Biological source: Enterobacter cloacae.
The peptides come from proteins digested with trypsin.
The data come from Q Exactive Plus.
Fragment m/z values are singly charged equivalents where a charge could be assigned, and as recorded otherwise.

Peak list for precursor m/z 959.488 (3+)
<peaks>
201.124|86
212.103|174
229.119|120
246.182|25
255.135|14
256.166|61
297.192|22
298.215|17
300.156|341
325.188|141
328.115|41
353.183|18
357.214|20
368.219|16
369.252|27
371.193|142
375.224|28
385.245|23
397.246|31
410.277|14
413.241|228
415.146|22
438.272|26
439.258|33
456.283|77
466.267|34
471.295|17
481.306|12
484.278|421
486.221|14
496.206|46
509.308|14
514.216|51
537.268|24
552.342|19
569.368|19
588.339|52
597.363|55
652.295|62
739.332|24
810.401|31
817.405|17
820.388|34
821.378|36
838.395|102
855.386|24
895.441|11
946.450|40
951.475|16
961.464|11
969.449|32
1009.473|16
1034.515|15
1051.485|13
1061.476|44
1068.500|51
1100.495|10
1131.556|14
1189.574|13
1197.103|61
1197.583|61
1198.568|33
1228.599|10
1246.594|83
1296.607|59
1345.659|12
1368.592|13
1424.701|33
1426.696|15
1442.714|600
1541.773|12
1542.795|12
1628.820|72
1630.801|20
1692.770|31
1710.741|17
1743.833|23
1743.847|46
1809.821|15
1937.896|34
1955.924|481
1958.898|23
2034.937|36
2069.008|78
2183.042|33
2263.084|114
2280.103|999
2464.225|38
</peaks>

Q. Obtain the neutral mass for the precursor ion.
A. Result 2875.442 Da; calc: (m/z − 1.00728) × 3.

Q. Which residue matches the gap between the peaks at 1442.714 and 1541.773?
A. The peaks are 99.059 apart, matching valine (V) with residue mass 99.068.

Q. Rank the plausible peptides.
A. DIALAIPNIPDDSVPVGKDENDNVEVK
Conf.: 0.99

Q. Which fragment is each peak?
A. 2280.10 y21 | 1442.71 y13 | 1955.92 y18 | 484.28 b5 | 300.16 b3 | 413.24 b4 | 212.10 internal-PN | 325.19 internal-IPN | 229.12 b2 | 2263.08 y21-NH3 | 201.12 a2 | 1246.59 y11 | 2069.01 y19 | 456.28 y4-H2O | 1628.82 y15 | 652.30 internal-PNIPDD | 1197.10 y22++ | 256.17 internal-ALA | 597.36 b6 | 588.34 y5 | 514.22 internal-PDDSV | 1061.48 y9 | 328.12 internal-PDD | 946.45 y8 | 2464.23 y23 | 466.27 b5-H2O | 1937.90 y18-H2O | 2183.04 y20 | 1424.70 y13-H2O | 375.22 y3 | 369.25 internal-IALA | 438.27 internal-IPNI | 246.18 y2 | 537.27 internal-PNIPD | 385.25 a4 | 1743.83 y16 | 415.15 internal-PDDS | 357.21 y3-H2O | 569.37 a6 | 817.41 y7 | 298.22 internal-IAL | 1131.56 y21-H2O++ | 1189.57 y10 | 1345.66 y12 | 1541.77 y14

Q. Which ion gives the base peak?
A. The m/z 2280.103 peak is y21, meaning the last 21 residues (PNIPDDSVPVGKDENDNVEVK), charge 1+.

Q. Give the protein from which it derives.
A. Serine--tRNA ligase (serS, A0A7H8UIK7), residues 98 to 124.

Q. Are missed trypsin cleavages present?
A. Uncut after K18; total 1.